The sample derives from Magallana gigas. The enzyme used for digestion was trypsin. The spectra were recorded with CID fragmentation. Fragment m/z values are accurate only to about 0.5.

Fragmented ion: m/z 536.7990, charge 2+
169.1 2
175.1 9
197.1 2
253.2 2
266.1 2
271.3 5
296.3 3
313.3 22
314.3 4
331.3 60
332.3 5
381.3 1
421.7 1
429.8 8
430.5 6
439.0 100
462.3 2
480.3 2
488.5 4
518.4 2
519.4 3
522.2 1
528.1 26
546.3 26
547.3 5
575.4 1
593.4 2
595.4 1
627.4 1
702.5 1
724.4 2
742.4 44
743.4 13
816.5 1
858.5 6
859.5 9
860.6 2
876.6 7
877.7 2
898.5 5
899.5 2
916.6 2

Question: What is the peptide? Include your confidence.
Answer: PVPSVFDRR, 99%

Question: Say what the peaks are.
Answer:
y1	175.1
y2	331.3
y7	876.6
y7^2+	439.0
y8^2+	488.5
b2	197.1
b5	480.3
b6	627.4
b7	742.4
b8	898.5
y2-H2O	313.3
y7-H2O	858.5
y7-NH3	859.5
y7-H2O^2+	429.8
b5-H2O	462.3
b7-H2O	724.4
a2	169.1
p-H2O^2+	528.1
b7 isotope	743.4
y7-NH3 isotope	860.6
y7 isotope	877.7
b8 isotope	899.5

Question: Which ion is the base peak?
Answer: The peak at m/z 439.0 belongs to y7^2+, i.e. the last 7 residues (PSVFDRR), charge 2+.

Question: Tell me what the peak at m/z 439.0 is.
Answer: The identity of the m/z 439.0 peak is y7^2+: the last 7 residues (PSVFDRR), charge 2+.